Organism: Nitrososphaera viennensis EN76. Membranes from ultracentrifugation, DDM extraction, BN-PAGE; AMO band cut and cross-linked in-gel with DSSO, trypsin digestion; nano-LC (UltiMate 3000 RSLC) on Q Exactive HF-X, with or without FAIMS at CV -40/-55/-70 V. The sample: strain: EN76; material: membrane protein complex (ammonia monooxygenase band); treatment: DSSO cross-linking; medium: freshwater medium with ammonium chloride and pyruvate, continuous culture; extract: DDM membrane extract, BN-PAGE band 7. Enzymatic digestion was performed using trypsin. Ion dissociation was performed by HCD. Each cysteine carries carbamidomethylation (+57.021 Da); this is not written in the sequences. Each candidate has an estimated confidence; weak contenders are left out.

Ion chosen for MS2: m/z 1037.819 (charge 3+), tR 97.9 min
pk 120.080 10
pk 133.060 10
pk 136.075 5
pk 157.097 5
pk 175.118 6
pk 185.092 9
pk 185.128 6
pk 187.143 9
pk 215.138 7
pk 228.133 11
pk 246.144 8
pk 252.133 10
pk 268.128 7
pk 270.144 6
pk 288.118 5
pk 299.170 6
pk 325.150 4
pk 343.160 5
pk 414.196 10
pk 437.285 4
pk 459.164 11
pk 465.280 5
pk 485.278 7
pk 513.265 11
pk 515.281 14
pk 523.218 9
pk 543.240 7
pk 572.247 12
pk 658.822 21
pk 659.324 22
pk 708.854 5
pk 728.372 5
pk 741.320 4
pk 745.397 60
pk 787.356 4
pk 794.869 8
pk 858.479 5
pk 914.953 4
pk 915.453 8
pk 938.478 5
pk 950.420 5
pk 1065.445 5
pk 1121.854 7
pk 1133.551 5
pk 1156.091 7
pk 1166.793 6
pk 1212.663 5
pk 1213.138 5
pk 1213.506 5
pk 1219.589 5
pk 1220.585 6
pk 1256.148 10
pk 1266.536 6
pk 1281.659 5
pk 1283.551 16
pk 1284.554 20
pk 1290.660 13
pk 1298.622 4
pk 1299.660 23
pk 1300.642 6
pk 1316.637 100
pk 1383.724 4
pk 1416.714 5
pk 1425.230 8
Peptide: INAEDPFYDFAPSTGAVPSCNIPYGPGVR, probability 90%
PTMs: only the fixed ones | Formula: C140H203N35O44S | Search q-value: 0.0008 | From protein: Acetyl-CoA/propionyl-CoA carboxylase, biotin carboxylation subunit (accC, A0A060HJZ9) | Precursor neutral mass: 3110.435 Da
Peak annotations: imm. F = 120.080, imm. Y = 136.075, GV internal = 157.097, y1 = 175.118, PS internal = 185.092, b2 = 228.133, b3 = 299.170, PSTG internal = 343.160, PSTGA internal = 414.196, PSCN internal = 459.164, y5 = 485.278, PSTGAV internal = 513.265, DPFY internal = 523.218, b5 = 543.240, PSCNI internal = 572.247, y12^2+ = 658.822, y12^2+ iso1 = 659.324, y7-NH3 = 728.372, PFYDFA internal = 741.320, y7 = 745.397, b7 = 787.356, y8 = 858.479, y18^2+ = 914.953, y18^2+ iso1 = 915.453, b8 = 950.420, b9 = 1065.445, y11 = 1219.589, y11 iso1 = 1220.585, b11-NH3 = 1266.536, b11 = 1283.551, b11 iso1 = 1284.554, y12-H2O = 1298.622, y12 = 1316.637